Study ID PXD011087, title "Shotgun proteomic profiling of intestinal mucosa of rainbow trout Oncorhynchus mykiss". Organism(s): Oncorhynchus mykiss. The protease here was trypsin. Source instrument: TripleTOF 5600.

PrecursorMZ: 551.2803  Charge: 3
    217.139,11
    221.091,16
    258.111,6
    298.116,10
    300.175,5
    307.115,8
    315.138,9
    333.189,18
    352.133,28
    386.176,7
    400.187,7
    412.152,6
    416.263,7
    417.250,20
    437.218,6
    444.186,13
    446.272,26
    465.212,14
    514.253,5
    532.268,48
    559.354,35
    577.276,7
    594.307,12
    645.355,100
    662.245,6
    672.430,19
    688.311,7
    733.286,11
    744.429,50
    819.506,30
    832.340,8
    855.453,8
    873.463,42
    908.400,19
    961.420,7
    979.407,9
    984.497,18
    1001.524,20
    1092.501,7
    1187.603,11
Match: GYMIWQEVIDNGVK
Probability correct: 0.90
Also possible: nothing close
Chemical formula: C75H114N18O22S
Backbone bonds with an ion: 9 of 13
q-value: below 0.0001
Neutral mass: 1650.819 Da
Peaks accounted for: 221.091 [b2+] | 352.133 [b3+] | 417.250 [y4+] | 437.218 [a4+] | 444.186 [internal-WQE] | 465.212 [b4+] | 514.253 [y5-H2O+] | 532.268 [y5+] | 594.307 [y10++] | 645.355 [y6+] | 744.429 [y7+] | 855.453 [y8-H2O+] | 873.463 [y8+] | 908.400 [b7+] | 984.497 [y9-NH3+] | 1001.524 [y9+] | 1187.603 [y10+]